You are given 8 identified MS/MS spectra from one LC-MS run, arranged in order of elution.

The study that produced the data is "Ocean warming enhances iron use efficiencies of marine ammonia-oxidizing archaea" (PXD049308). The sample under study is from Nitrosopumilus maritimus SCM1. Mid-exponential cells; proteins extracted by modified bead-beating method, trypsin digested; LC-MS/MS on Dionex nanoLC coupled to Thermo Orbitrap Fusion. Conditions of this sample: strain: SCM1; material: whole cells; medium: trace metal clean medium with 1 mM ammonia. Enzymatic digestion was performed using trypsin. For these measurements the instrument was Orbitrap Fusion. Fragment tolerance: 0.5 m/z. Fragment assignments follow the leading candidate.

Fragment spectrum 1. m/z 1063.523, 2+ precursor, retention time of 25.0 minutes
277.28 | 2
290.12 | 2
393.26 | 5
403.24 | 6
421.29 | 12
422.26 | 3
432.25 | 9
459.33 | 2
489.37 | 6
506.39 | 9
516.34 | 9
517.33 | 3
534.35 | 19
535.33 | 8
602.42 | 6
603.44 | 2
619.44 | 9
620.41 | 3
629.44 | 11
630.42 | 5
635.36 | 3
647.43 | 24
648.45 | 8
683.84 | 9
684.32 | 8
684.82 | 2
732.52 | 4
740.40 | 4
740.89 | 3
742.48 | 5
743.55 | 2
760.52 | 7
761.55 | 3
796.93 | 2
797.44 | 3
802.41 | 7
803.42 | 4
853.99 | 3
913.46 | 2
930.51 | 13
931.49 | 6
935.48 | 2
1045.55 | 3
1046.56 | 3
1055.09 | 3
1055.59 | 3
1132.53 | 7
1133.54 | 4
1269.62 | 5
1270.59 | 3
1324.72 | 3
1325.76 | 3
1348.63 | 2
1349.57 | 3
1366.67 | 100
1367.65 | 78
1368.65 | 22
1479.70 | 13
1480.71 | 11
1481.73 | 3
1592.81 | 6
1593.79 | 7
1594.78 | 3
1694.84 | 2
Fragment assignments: {"y3 +PC(cam)R": 432.25, "y7": 802.41, "y8 +Q": 930.51, "y9 +D": 1045.55, "y10 +S": 1132.53, "y11 +H": 1269.62, "y11^2+": 635.36, "y12 +P": 1366.67, "y12^2+": 683.84, "y13 +L": 1479.70, "y13^2+": 740.40, "y14 +L": 1592.81, "y14^2+": 796.93, "b4": 421.29, "b5 +I": 534.35, "b6 +L": 647.43, "b7 +L": 760.52, "b12": 1324.72, "b16": 1694.84, "y8-17": 913.46, "y12-18": 1348.63, "y12-17": 1349.57, "b4-18": 403.24, "b5-18": 516.34, "b6-18": 629.44, "b7-18": 742.48, "a4": 393.26, "a5": 506.39, "a6": 619.44, "a7": 732.52, "b4 M+1": 422.26, "b5 M+1": 535.33, "b6 M+1": 648.45, "b7-18 M+1": 743.55, "b7 M+1": 761.55, "y7 M+1": 803.42, "y8 M+1": 931.49, "y10 M+1": 1133.54, "y11 M+1": 1270.59, "b12 M+1": 1325.76, "y12 M+1": 1367.65, "y13 M+1": 1480.71, "y14 M+1": 1593.79}
Peptide call: IGSYILLPHSDQPSGEPC(cam)R
Posterior probability: 99%
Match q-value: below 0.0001

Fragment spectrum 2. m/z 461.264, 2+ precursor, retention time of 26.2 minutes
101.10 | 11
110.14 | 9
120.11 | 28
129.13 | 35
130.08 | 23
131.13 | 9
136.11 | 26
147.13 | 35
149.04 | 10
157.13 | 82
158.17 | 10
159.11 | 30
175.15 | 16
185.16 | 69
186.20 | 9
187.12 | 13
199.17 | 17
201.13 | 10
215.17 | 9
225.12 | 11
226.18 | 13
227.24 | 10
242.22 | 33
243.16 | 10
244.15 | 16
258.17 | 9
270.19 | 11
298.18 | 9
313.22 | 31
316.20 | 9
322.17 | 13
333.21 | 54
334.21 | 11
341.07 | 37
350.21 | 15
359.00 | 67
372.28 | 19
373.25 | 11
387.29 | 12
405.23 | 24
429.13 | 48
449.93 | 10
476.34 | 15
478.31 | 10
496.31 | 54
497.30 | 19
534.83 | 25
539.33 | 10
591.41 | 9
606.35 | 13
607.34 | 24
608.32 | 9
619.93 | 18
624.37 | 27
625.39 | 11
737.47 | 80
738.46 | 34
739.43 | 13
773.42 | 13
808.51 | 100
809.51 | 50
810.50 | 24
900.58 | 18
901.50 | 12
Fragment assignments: {"y1 +K": 147.13, "y2 +W": 333.21, "y3 +Y": 496.31, "y4 +Q": 624.37, "y5 +L": 737.47, "y6 +A": 808.51, "b2 +IA": 185.16, "b3 +L": 298.18, "y1-18": 129.13, "y2-17": 316.20, "y3-18": 478.31, "y4-17": 607.34, "a2": 157.13, "a3": 270.19, "immonium Y": 136.11, "immonium W": 159.11, "y3 M+1": 497.30, "y4-17 M+1": 608.32, "y4 M+1": 625.39, "y5 M+1": 738.46, "y6 M+1": 809.51}
Peptide call: IALQYWK
Posterior probability: 99%
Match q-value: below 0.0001

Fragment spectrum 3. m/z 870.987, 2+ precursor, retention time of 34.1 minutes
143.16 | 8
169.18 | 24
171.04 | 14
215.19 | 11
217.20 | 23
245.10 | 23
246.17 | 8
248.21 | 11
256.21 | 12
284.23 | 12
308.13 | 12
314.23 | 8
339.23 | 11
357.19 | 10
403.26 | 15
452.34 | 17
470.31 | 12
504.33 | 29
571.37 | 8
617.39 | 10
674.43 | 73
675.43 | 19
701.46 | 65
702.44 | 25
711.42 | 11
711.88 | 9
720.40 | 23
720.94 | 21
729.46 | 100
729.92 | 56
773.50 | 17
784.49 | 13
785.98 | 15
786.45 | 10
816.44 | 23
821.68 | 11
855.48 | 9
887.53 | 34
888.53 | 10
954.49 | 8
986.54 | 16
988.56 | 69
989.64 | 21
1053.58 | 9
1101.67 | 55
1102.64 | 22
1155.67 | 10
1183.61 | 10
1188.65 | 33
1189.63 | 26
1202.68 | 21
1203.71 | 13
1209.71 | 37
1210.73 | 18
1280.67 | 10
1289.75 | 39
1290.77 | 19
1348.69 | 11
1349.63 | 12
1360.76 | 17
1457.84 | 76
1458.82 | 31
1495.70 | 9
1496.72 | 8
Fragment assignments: {"y4": 403.26, "y5 +T": 504.33, "y6 +I": 617.39, "y7 +G": 674.43, "y8 +V": 773.50, "y9 +N": 887.53, "y10 +T": 988.56, "y11 +L": 1101.67, "y12 +T": 1202.68, "y13 +S": 1289.75, "y14 +A": 1360.76, "y15 +P": 1457.84, "y15^2+": 729.46, "y16^2+ +L": 785.98, "b2 +GL": 171.04, "b3 +L": 284.23, "b5 +PA": 452.34, "y2-17": 215.19, "a2": 143.16, "a3": 256.21, "y7 M+1": 675.43, "y9 M+1": 888.53, "y10 M+1": 989.64, "y11 M+1": 1102.64, "y12 M+1": 1203.71, "y13 M+1": 1290.77, "y15 M+1": 1458.82}
Peptide call: GLLPASTLTNVGITGNGR
Posterior probability: 99%
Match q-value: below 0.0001

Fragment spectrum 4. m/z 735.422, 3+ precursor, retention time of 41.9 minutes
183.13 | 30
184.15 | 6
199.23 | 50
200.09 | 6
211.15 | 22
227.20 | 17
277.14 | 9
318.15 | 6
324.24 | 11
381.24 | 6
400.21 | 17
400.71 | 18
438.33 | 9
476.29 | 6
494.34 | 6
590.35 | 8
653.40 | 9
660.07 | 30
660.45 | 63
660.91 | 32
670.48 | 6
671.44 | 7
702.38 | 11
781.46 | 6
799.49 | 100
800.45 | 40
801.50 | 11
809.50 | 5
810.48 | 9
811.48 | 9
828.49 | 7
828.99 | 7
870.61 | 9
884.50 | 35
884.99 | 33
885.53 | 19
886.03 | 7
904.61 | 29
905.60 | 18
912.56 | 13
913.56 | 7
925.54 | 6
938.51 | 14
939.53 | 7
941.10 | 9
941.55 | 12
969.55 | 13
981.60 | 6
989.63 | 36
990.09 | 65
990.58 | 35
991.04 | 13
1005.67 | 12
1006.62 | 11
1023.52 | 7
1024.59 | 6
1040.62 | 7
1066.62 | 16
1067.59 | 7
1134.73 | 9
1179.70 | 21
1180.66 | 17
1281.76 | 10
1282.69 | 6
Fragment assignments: {"y4": 476.29, "y6 +PE": 702.38, "y7 +P": 799.49, "y7^2+": 400.21, "y8 +I": 912.56, "y9 +K": 1040.62, "y15^2+": 884.50, "y15^3+": 590.35, "y16^2+ +I": 941.10, "y17^2+ +P": 989.63, "y17^3+": 660.45, "b2 +LL": 227.20, "b3 +P": 324.24, "y7-18": 781.46, "y9-17": 1023.52, "y11-17": 1281.76, "a2": 199.23, "y7 M+1": 800.45, "y8 M+1": 913.56, "y11-17 M+1": 1282.69}
Peptide call: LLPILNLEEEKIPPETLDK
Posterior probability: 99%
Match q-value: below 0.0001

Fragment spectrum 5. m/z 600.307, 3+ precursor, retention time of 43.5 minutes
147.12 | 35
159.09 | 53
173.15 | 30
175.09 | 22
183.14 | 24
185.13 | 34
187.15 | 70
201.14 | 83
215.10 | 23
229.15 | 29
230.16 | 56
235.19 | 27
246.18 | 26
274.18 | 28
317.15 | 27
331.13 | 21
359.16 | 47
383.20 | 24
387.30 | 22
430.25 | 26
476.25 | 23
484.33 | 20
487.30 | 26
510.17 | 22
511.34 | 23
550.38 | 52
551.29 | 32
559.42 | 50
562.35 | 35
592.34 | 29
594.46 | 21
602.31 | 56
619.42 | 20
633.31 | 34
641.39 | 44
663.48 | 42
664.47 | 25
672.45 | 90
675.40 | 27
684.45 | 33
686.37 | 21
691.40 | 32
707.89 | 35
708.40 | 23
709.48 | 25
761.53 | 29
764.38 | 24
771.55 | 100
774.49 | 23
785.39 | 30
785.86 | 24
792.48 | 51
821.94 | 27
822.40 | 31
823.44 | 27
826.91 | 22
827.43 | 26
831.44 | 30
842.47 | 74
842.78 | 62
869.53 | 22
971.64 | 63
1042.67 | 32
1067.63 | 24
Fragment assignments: {"y1 +R": 175.09, "y2 +V": 274.18, "y3 +I": 387.30, "y4 +Y": 550.38, "y5 +L": 663.48, "b5": 592.34, "b6 +V": 691.40, "b7 +M": 822.40, "y6-17": 774.49, "a2": 235.19, "p-18^3+": 594.46}
Peptide call: VYEAEVMADQLYIVR
Posterior probability: 90%
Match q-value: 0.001

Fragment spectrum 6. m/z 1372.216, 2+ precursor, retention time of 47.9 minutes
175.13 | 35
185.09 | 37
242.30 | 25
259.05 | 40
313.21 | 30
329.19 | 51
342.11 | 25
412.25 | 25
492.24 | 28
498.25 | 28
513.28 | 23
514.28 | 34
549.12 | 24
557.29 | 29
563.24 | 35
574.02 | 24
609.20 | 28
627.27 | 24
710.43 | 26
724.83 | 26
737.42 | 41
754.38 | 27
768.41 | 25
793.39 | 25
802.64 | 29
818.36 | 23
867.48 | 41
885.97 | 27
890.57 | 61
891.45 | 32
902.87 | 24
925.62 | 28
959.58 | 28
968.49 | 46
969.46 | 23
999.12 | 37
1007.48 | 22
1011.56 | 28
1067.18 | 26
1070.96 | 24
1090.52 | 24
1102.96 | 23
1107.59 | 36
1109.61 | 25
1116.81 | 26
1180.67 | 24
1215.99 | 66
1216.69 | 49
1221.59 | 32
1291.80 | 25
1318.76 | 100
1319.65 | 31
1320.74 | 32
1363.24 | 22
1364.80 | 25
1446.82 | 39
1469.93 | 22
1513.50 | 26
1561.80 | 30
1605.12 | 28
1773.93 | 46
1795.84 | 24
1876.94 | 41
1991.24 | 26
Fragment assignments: {"y1 +R": 175.13, "y3 +PG": 329.19, "y4 +Y": 492.24, "y9": 1007.48, "y11 +TI": 1221.59, "y12 +P": 1318.76, "y13 +K": 1446.82, "y14 +D": 1561.80, "y16 +WE": 1876.94, "y20^2+": 1180.67, "y21^2+ +A": 1215.99, "b3 +AQI": 313.21, "b5 +AE": 513.28, "b7 +LQ": 754.38, "b8 +L": 867.48, "b6-17": 609.20, "b7-17": 737.42, "p-18^2+": 1363.24, "y12 M+1": 1319.65}
Peptide call: AQIAELQLWEDKPTIEAALMYPGR
Posterior probability: 98%
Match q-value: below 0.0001

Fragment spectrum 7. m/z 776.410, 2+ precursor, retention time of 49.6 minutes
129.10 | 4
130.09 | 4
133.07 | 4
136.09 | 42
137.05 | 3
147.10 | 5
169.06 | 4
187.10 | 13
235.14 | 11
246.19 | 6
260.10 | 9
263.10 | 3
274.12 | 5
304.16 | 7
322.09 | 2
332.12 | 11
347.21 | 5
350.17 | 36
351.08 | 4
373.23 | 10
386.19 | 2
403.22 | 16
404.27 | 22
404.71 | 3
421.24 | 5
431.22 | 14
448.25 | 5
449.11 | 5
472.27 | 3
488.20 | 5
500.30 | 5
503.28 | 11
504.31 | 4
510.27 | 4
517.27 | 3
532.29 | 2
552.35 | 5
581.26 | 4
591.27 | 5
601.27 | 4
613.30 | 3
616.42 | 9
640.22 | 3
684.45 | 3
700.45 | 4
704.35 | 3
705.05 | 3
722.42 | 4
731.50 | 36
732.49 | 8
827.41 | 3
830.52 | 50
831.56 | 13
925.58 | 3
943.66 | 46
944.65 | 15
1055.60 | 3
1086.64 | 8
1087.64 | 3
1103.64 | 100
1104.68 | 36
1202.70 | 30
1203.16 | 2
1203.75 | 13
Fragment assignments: {"y1 +K": 147.10, "y2 +L": 260.10, "y3 +S": 347.21, "y4 +G": 404.27, "y5 +V": 503.28, "y6 +L": 616.42, "y7 +D": 731.50, "y8 +V": 830.52, "y9 +L": 943.66, "y9^2+": 472.27, "y10 +C(cam)": 1103.64, "y10^2+": 552.35, "y11 +V": 1202.70, "b2 +EG": 187.10, "b3 +Y": 350.17, "b6 +VC(cam)L": 722.42, "y1-18": 129.10, "y1-17": 130.09, "y4-18": 386.19, "y9-18": 925.58, "y10-17": 1086.64, "b2-18": 169.06, "b3-18": 332.12, "b4-18": 431.22, "b5-18": 591.27, "b6-18": 704.35, "a3": 322.09, "a4": 421.24, "a5": 581.26, "immonium Y": 136.09, "b3 M+1": 351.08, "y5 M+1": 504.31, "y7 M+1": 732.49, "y8 M+1": 831.56, "y9 M+1": 944.65, "y10-17 M+1": 1087.64, "y10 M+1": 1104.68}
Peptide call: EGYVC(cam)LVDLVGSLK
Posterior probability: 99%
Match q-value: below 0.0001

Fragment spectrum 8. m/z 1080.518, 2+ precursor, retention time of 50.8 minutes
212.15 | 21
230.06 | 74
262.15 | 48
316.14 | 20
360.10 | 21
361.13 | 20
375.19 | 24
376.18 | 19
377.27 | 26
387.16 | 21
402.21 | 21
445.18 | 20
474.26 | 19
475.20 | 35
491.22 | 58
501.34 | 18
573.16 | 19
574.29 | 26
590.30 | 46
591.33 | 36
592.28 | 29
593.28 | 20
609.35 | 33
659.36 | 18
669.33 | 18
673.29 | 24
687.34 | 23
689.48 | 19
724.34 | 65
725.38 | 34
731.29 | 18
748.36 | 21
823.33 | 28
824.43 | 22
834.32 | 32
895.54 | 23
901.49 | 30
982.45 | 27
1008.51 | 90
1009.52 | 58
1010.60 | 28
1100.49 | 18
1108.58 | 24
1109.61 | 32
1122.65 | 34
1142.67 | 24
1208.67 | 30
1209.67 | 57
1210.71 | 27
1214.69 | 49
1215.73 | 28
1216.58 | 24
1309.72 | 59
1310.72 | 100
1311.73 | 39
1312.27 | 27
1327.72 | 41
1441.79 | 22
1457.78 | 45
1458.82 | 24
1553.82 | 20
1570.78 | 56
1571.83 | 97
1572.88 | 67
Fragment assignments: {"y2 +DK": 262.15, "y3 +L": 375.19, "y5 +SF": 609.35, "y6 +D": 724.34, "y9 +NAV": 1008.51, "y11 +SI": 1208.67, "y12 +T": 1309.72, "y14 +NF": 1570.78, "b2 +DN": 230.06, "b3 +F": 377.27, "b4 +N": 491.22, "b5 +V": 590.30, "y14-17": 1553.82, "b2-18": 212.15, "b3-17": 360.10, "b4-17": 474.26, "b5-17": 573.16, "b6-17": 687.34, "b7-17": 834.32, "y7 or a7": 823.33, "y6 M+1": 725.38, "y9 M+1": 1009.52}
Peptide call: DNFNVNFTSINAVDSFLDK
Posterior probability: 99%
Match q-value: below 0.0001